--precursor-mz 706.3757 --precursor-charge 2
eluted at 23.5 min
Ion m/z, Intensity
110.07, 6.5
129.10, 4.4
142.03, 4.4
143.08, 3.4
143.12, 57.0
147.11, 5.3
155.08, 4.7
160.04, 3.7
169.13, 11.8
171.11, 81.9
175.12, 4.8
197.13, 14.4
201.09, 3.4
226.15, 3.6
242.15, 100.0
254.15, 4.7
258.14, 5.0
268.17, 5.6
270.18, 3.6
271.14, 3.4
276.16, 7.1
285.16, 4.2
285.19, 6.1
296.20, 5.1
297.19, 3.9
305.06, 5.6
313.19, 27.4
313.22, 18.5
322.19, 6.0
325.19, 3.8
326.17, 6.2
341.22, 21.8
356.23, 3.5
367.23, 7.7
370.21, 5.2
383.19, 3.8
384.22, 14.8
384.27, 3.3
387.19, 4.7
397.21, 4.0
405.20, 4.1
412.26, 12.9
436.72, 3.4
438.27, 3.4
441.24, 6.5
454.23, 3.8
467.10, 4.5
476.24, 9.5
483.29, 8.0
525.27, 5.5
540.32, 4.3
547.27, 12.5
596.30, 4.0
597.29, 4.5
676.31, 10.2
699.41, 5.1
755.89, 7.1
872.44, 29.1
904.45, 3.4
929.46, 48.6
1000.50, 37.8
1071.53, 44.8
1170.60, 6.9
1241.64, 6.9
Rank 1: AVAVAAGPVEAAEEK
Reliability: 99%
Close rivals: none found
Chemical formula: C61H102N16O22; Mass error: +1.0 ppm; Matched intensity: 82%; Cleavages seen: 12 of 14; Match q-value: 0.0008; Specificity: one end was not made by the enzyme
Matched peaks:
b3: 242.15
b2: 171.11
a2: 143.12
y9: 929.46
y11: 1071.53
y10: 1000.50
y8: 872.44
int. AVAA: 313.19
b4: 341.22
a4: 313.22
int. PV: 197.13
b5: 412.26
y5: 547.27
int. PV-CO: 169.13
y6: 676.31
y4: 476.24
b6: 483.29
y2: 276.16
y12: 1170.60
y13: 1241.64
int. PVE: 326.17
y1: 147.11
y2-H2O: 258.14
int. GP: 155.08
int. GPV: 254.15
y3-H2O: 387.19
int. PVEAAE: 597.29
y1-H2O: 129.10
b7: 540.32
y3: 405.20
int. PVEA: 397.21
int. AGPV: 325.19
int. GPVE: 383.19
int. VAV: 270.18
y8(2+): 436.72
int. EA: 201.09
int. AA: 143.08

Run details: Sample conditions: method: data-dependent acquisition. Cleavage enzyme: trypsin. Fragmented by HCD.